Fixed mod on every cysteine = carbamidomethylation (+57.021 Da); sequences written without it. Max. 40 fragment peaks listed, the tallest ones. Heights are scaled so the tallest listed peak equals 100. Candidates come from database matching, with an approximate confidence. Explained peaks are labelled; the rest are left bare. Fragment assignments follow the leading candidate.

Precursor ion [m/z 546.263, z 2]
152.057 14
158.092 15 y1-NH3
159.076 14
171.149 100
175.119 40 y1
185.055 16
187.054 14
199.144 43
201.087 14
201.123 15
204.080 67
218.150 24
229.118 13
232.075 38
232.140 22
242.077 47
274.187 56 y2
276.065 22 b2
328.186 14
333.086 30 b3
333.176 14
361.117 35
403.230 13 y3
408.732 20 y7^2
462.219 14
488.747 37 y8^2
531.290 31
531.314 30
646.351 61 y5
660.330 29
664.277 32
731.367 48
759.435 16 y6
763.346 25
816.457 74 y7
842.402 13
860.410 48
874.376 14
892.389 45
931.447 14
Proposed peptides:
- DCGIDKEVR | 0.99
PTMs: only the fixed ones; Chemical formula: C43H74N14O17S; Monoisotopic mass: 1090.5077 Da; Matched intensity: 31%; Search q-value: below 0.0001; Taxon: Ruegeria pomeroyi; Observed mass: 1090.511 Da
Looks chimeric with: VVEVSDEDAK [z=2] - b2 (199.144); y2 (218.150); b3 (328.186); y3 (333.176); y4 (462.219); y6 (664.277); y7 (763.346); y8 (892.389)

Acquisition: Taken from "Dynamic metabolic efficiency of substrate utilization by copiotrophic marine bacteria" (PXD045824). Species listed for the study: Alteromonas macleodii and Ruegeria pomeroyi DSS-3. Sample details: strain: DSS-3; material: cells; medium: glucose + acetate. Proteolytic enzyme: trypsin. Spectrometer: Orbitrap Fusion.